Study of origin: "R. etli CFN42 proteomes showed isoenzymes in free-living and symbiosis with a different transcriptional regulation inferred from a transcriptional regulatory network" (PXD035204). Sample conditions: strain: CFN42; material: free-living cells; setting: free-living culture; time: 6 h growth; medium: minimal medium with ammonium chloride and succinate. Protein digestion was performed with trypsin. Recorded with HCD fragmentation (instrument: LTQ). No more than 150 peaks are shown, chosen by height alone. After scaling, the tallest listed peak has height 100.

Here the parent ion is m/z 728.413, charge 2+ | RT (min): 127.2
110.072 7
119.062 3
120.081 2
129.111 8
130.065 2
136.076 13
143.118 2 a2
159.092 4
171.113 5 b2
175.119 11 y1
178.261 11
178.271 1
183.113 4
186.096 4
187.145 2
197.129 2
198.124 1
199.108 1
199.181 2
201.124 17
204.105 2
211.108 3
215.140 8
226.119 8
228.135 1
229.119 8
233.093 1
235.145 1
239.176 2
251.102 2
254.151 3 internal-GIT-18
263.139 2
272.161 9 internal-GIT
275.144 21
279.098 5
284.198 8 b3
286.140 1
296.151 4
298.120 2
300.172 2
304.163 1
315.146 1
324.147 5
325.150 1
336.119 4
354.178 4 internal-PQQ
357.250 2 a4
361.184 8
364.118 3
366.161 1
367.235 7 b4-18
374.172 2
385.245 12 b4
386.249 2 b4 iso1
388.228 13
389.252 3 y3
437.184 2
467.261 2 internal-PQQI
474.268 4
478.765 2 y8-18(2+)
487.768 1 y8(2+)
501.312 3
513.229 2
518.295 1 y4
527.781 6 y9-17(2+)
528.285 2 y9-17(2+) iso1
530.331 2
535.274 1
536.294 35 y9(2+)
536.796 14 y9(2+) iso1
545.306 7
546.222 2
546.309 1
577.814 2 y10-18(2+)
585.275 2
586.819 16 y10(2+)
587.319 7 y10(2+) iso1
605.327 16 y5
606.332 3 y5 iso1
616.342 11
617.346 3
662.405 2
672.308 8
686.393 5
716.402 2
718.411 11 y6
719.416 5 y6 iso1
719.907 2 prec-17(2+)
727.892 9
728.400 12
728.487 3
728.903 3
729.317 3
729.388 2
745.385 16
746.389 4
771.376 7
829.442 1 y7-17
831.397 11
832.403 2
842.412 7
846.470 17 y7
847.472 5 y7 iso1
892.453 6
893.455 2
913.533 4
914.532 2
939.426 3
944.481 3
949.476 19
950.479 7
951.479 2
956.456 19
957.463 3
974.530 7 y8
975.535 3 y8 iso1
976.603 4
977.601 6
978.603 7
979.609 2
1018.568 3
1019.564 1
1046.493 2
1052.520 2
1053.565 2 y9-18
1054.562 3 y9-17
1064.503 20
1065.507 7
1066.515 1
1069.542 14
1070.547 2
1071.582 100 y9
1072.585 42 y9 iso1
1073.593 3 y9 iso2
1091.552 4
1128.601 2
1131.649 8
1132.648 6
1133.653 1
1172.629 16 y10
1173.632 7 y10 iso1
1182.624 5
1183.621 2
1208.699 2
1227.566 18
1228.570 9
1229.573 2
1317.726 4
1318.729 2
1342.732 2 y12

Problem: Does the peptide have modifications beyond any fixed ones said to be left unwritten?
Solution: None.

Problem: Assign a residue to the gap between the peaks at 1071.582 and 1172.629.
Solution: The difference is 101.047, which corresponds to threonine (T), residue mass 101.048.

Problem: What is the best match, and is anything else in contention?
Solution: LGITPQQISETIR
Conf.: high

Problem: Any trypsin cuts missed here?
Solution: Zero missed sites.

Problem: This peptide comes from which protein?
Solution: Probable acriflavin resistance protein (Transporter protein) (RHE_CH03299, Q2K523), residues 737 to 749.

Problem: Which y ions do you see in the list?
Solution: y1, y3, y4, y5, y6, y7, y8, y9, y10 and y12.

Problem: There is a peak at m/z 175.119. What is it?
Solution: m/z 175.119 is y1: the last residue (R), charge 1+.